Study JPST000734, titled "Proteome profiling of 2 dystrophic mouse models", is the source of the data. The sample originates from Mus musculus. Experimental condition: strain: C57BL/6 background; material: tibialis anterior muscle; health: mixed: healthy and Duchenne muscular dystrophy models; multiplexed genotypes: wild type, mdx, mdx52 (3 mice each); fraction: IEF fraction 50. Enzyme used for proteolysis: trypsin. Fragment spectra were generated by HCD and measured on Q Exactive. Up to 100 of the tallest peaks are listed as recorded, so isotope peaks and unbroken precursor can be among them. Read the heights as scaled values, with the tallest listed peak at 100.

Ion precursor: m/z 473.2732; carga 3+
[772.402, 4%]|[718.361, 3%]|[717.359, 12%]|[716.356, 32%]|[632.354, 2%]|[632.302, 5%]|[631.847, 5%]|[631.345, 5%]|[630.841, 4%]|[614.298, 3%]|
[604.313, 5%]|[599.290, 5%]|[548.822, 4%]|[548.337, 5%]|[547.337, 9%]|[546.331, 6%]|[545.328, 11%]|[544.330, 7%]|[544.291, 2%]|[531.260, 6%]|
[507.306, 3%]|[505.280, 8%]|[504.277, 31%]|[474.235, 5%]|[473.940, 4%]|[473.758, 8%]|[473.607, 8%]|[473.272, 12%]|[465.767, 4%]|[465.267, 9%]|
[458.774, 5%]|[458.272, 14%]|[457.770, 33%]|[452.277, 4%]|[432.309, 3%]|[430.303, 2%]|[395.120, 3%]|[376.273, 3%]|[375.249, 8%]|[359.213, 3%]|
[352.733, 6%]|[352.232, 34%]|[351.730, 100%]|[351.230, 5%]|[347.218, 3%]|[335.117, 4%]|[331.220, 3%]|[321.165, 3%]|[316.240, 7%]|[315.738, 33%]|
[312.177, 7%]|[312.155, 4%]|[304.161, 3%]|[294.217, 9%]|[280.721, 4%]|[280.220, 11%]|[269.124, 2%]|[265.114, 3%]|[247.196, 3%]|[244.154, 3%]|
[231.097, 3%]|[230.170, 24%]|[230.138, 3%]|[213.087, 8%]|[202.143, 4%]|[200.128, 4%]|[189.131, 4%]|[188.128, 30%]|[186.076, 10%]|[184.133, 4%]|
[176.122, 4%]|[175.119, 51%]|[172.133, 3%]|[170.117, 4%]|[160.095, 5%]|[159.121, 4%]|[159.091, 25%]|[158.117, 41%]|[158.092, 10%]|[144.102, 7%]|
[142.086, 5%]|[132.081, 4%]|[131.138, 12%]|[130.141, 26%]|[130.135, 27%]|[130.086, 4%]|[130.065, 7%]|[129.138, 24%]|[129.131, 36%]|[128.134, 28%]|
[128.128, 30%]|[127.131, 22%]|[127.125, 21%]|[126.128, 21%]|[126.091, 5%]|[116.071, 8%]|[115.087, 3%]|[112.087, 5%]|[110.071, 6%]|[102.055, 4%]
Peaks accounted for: y1 +R = 175.119 | y2 +E = 304.161 | y4 +VT = 504.277 | y6 +PD = 716.356 | b1++ +[TMT6plex]-K[TMT6plex] = 294.217 | b2++ +D = 351.730 | b4++ +PD = 457.770 | b5++ +V = 507.306 | y1-NH3 = 158.092 | b6-H2O++ = 548.822 | p+++ = 473.272 | int. PDV = 312.155 | immonium E = 102.055 | immonium R-NH3 = 112.087 | cleaved tag = 230.170 | tag reporter = 126.128 | tag reporter = 127.125 | tag reporter = 127.131 | tag reporter = 128.128 | tag reporter = 128.134 | tag reporter = 129.131 | tag reporter = 129.138 | tag reporter = 130.135 | tag reporter = 130.141 | tag reporter = 131.138 | y1 M+1 = 176.122 | b2++ M+1 = 352.232 | b2++ M+2 = 352.733 | b4++ M+1 = 458.272 | b4++ M+2 = 458.774 | p+++ M+1 = 473.607 | p+++ M+2 = 473.940 | y4 M+1 = 505.280 | y6 M+1 = 717.359 | y6 M+2 = 718.361
Sequence: [TMT6plex]-K[TMT6plex]DPDVTER
Chance of being right: 99%
Other contenders: nothing close
PTMs: a TMT 6/10/11-plex tag on the N-terminus and a TMT 6/10/11-plex tag on K1 | Molecular formula: C55[13C]8H106N14[15N]2O20 | Calculated mass: 1416.7978 Da | Precursor error: -0.0 ppm | Share of listed intensity explained: 61% | Bond coverage: 6 of 7 | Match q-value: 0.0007 | From protein: Supervillin (Svil, Q8K4L3) | Location: 136-143 | Taxon: Mus musculus | Observed mass: 1416.798 Da | Stretches of unproven order: P3-D4